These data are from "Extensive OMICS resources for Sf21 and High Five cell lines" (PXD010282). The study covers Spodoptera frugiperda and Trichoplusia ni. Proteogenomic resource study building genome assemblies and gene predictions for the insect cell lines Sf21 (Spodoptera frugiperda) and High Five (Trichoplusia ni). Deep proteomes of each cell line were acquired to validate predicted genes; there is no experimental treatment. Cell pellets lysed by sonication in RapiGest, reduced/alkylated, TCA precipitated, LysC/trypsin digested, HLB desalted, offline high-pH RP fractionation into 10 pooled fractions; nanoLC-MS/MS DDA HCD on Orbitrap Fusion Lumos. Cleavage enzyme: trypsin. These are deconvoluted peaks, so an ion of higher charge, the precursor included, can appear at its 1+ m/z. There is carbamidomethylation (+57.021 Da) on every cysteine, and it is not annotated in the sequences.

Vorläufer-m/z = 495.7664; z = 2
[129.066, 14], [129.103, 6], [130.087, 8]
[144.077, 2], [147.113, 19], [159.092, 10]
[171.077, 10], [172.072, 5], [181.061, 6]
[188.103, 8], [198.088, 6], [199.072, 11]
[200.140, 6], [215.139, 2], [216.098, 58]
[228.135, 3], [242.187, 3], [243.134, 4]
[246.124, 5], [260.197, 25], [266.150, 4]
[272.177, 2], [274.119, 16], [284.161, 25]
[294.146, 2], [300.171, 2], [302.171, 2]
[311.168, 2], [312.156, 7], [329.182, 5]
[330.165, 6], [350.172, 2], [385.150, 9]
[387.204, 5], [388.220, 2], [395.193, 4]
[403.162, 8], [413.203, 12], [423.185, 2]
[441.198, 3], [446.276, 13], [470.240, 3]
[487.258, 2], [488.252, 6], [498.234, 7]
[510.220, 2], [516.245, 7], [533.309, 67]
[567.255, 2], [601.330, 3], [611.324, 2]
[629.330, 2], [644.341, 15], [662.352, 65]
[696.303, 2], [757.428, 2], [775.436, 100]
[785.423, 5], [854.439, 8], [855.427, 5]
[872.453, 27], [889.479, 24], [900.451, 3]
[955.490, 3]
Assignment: TNLESWLK
Reliability: 99%
Other contenders: none
Mods: none
Error: +0.1 ppm
Backbone bonds with an ion: 7 of 7
Source protein: Guanine nucleotide-binding protein-like 3 homolog (LOC113502427, A0A7E5WGH2)
Stretches of unproven order: none
Annotation: y6+ (775.436), y4+ (533.309), y5+ (662.352), b2+ (216.098), y7-NH3+ (872.453), y2+ (260.197), y7+ (889.479), y1+ (147.113), internal SW (274.119), y5-H2O+ (644.341), y3+ (446.276), b2-NH3+ (199.072), immonium W (159.092), internal ESW-H2O (385.150), a2+ (188.103), internal ESW (403.162), y1-NH3+ (130.087), internal LESW (516.245), b3-NH3+ (312.156), y1-H2O+ (129.103), internal NL-CO (200.140), b2-H2O+ (198.088), internal LES (330.165), b3+ (329.182), internal SW-CO (246.124), internal SWL (387.204), internal LE (243.134), y2-H2O+ (242.187), b4-NH3+ (441.198), internal NL (228.135), y6-H2O+ (757.428), prec-NH3++ (487.258), internal WL-CO (272.177), internal LE-CO (215.139), y6++ (388.220), b3-H2O+ (311.168), internal WL (300.171)